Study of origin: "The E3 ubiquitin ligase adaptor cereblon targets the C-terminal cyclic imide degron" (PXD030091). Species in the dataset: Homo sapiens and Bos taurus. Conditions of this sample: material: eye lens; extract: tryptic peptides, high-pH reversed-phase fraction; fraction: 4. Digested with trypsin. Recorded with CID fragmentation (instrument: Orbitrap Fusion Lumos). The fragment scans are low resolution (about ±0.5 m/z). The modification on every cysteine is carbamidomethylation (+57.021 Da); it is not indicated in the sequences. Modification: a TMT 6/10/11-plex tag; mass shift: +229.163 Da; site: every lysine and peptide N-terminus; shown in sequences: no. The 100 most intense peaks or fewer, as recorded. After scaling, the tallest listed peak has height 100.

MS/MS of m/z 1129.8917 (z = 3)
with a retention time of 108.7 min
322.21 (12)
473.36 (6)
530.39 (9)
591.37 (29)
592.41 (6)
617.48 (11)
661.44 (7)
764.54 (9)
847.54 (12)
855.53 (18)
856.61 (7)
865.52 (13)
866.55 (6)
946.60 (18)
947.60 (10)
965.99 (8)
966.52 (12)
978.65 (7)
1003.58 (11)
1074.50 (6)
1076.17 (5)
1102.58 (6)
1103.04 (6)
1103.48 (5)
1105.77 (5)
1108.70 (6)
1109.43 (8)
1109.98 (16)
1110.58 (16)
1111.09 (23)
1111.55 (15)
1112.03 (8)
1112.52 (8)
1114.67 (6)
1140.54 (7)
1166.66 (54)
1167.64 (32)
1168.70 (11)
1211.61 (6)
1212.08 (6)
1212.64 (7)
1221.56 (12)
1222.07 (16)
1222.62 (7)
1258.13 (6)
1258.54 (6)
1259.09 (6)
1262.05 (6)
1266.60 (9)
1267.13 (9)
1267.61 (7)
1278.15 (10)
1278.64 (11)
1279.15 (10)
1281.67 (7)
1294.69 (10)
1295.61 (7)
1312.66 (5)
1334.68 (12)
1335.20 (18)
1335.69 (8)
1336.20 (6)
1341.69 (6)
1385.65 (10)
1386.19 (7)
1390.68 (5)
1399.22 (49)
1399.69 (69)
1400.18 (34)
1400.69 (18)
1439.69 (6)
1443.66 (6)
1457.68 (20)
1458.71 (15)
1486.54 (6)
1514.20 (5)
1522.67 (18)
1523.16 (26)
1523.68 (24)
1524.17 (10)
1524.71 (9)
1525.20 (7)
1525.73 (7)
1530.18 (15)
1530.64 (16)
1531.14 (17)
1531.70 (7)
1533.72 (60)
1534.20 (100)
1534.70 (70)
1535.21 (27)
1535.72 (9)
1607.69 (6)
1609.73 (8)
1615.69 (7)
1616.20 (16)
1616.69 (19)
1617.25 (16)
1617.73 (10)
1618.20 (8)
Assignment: VSSGTWVGYQYPGYRGYQYLLEPGDFR (confidence 99%)
Elemental formula: C156[13C]4H224N37[15N]O44 | Monoisotopic mass: 3386.6563 Da | Precursor mass error: -0.9 ppm | Explained intensity: 33% | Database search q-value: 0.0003 | Stretches of unproven order: S2-T5, V7-G8, Y11-R15, G16-Y17, Q18-L20, P23-D25, F26-R27
Annotated peaks: 1534.20 [b25++] | 1399.69 [b22++] | 1166.66 [b9+] | 1167.64 [b9+ 13C] | 591.37 [y5+] | 1457.68 [y12+] | 946.60 [y8+ or b7+] | 1530.64 [y26++] | 1458.71 [y12+ 13C] | 1221.56 [y20++ or b19++] | 322.21 [y2+] | 1334.68 [b21++] | 847.54 [b6+] | 1003.58 [b8+] | 1294.69 [b10+] | 1278.15 [b20++] | 965.99 [y16++ or b15++] | 661.44 [b5+] | 1295.61 [b10+ 13C] | 1102.58 [y18-H2O++] | 592.41 [y5+ 13C] | 1076.17 [b17++]